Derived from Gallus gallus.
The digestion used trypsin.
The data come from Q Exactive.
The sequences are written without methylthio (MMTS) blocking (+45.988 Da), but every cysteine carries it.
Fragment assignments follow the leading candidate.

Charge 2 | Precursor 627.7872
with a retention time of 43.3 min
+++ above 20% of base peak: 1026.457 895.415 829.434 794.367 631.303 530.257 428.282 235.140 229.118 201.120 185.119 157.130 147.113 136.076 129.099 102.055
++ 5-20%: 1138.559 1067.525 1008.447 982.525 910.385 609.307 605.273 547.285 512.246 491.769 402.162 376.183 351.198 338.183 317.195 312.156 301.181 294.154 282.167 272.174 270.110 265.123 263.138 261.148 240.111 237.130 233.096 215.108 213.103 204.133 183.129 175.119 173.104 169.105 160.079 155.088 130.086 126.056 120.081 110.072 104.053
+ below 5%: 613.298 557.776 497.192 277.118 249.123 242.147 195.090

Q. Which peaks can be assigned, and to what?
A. [(147.113, "y1"), (204.133, "y2"), (376.183, "y4"), (530.257, "y6"), (631.303, "y7"), (794.367, "y8"), (895.415, "y9"), (1026.457, "y10"), (229.118, "b2"), (130.086, "y1-NH3"), (512.246, "y6-H2O"), (613.298, "y7-H2O"), (1008.447, "y10-H2O"), (233.096, "int MT"), (270.110, "int PGD"), (102.055, "Imm-E"), (104.053, "Imm-M"), (136.076, "Imm-Y")]

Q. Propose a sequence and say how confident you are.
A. VEMTYTPGDGGK (confidence 0.99)

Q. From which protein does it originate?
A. Isocitrate dehydrogenase [NADP] (IDH1, A0A8V0ZPK4), residues 181 to 192.